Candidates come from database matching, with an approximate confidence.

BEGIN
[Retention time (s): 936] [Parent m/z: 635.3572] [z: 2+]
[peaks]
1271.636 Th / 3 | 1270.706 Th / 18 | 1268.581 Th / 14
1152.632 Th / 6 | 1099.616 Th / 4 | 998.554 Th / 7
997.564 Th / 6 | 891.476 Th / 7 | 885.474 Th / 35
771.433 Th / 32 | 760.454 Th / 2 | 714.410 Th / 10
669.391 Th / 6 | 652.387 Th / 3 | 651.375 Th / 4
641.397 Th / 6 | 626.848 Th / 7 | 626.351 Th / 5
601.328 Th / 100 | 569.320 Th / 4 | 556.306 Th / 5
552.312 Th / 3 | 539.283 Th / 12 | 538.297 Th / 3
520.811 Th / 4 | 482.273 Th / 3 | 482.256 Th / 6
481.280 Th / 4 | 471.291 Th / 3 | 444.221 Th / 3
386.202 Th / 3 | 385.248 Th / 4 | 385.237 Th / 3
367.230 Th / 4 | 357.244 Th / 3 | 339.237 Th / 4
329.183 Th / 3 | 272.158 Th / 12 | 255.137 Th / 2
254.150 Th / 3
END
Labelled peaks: 601.328 [y5], 714.410 [y6 +I], 771.433 [y7 +G], 885.474 [y8 +N], 998.554 [y9 +L], 1099.616 [y10 +T], 272.158 [b3 +VAT], 556.306 [b6 +LNG], 669.391 [b7 +I], 1152.632 [y11-18], 254.150 [b3-18], 367.230 [b4-18], 481.280 [b5-18], 482.256 [b5-17], 538.297 [b6-18], 539.283 [b6-17], 651.375 [b7-18], 641.397 [a7], 626.351 [p-18^2], 626.848 [p-17^2], 329.183 [internal-TLN], 386.202 [internal-TLNG]
Likeliest peptide: VATLNGIPVETR - 99%
PTMs: none
Precursor mass error: -7.1 ppm
Backbone bonds with an ion: 6 of 11
Protein: Transketolase (Amuc_0530, B2UNZ8)
Location: 536-547
Residues whose order the peaks leave open: V1-A2, P8-R12

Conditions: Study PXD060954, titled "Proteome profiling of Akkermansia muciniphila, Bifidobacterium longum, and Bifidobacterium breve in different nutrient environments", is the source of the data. This one is from Akkermansia muciniphila ATCC BAA-835. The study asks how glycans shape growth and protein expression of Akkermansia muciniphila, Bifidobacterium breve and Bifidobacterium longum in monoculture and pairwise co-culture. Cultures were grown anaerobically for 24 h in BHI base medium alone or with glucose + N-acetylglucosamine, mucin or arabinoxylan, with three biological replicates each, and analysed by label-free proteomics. Cell pellets lysed in 8 M urea, reduced, FASP alkylation and trypsin digestion, C18 ZipTip desalting; nanoElute C18 (25 cm Aurora) separation on a timsTOF Pro in positive DDA-PASEF mode; spectral counting (NSAF) quantification. Conditions of this sample: strain: ATCC BAA-835; treatment: monoculture; medium: BHI base medium; material: cell pellet; time: 24 h. Proteins were proteolysed with trypsin. The spectra were recorded on timsTOF Pro.